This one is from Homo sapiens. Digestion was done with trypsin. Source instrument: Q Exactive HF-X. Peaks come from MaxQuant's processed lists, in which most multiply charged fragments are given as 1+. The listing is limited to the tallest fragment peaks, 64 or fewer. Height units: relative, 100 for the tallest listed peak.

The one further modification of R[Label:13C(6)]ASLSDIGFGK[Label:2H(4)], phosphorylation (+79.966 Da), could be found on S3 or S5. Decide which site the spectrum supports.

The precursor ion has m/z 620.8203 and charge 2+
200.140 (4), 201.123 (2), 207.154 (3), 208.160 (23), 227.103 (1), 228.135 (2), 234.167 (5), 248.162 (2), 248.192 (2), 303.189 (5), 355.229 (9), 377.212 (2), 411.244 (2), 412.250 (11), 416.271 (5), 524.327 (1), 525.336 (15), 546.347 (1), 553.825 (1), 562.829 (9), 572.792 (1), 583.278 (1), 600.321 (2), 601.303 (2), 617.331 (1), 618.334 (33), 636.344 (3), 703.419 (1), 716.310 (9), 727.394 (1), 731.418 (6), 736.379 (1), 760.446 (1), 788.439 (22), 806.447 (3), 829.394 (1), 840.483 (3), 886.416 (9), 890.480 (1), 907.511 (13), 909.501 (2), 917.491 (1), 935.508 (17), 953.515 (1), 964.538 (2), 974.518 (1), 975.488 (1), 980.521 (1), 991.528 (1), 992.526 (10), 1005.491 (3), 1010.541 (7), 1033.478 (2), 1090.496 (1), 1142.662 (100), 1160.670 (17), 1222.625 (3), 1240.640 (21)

The site turns out to be S3: R[Label:13C(6)]AS[Phospho]LSDIGFGK[Label:2H(4)]. The evidence from y7 at 727.394 and y8 at 840.483 fits S3 and not S5.

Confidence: secure, 99%
Assigned peaks: 201.12 int(LS), 208.16 y2, 234.17 b2, 303.19 b3-H3PO4, 355.23 y3, 412.25 y4, 416.27 b4-H3PO4, 525.34 y5, 583.28 b5-H2O, 618.33 b6-H3PO4, 716.31 b6, 727.39 y7, 731.42 b7-H3PO4, 788.44 b8-H3PO4, 829.39 b7, 840.48 y8, 886.42 b8, 909.50 y9-H3PO4, 935.51 b9-H3PO4, 992.53 b10-H3PO4, 1005.49 a9, 1033.48 b9, 1240.64 parent